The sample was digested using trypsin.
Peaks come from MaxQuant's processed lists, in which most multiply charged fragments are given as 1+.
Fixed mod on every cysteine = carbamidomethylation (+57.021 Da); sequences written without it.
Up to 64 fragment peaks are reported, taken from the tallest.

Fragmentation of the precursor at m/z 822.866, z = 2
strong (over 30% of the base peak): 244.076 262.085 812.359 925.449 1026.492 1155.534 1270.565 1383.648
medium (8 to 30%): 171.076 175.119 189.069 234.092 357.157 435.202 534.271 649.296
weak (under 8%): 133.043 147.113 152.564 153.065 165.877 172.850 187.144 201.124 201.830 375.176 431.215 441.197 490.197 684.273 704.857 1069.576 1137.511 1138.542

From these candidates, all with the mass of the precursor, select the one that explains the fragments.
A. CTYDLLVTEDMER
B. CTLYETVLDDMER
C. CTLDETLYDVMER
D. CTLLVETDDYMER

Pick C, CTLDETLYDVMER.

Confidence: almost certain, 99%
Labelled peaks:
133.043 → a1
175.119 → y1
234.092 → a2
244.076 → b2-H2O
262.085 → b2
357.157 → b3-H2O
435.202 → y3
490.197 → b4
534.271 → y4
649.296 → y5
812.359 → y6
925.449 → y7
1026.492 → y8
1155.534 → y9
1270.565 → y10
1383.648 → y11